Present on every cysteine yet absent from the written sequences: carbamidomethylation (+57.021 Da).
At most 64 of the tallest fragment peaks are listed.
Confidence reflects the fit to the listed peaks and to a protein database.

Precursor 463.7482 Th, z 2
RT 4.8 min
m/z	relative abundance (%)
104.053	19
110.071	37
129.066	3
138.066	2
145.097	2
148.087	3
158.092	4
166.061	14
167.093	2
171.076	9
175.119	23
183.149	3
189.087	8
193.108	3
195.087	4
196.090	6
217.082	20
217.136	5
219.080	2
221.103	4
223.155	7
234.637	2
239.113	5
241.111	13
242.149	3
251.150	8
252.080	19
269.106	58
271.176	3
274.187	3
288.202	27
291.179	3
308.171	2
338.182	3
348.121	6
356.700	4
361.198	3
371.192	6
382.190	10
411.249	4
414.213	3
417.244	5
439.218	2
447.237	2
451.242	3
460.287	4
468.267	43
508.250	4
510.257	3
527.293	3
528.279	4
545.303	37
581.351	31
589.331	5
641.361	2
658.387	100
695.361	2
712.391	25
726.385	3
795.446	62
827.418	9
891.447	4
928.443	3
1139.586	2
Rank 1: MHLQEIR, high
Elemental formula: C39H67N13O11S
Monoisotopic mass: 925.4804 Da
Share of listed intensity explained: 60%
Measured neutral mass: 925.482 Da
Ions assigned: Imm-M at 104.05, Imm-H at 110.07, y1-17 at 158.09, y1 at 175.12, int(HL-28) at 223.16, a2 at 241.11, int(LQ) at 242.15, int(HL) at 251.15, b2 at 269.11, y2-17 at 271.18, y2 at 288.20, int(LQE) at 371.19, b3 at 382.19, y3 at 417.24, int(HLQE) at 508.25, y4-18 at 527.29, y4-17 at 528.28, y4 at 545.30, y5-17 at 641.36, y5 at 658.39, y6 at 795.45

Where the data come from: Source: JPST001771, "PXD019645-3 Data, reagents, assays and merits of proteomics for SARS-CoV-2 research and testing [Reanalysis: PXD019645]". Experimental condition: material: cells. The proteins were cleaved with trypsin. MS/MS acquired on Orbitrap Fusion Lumos.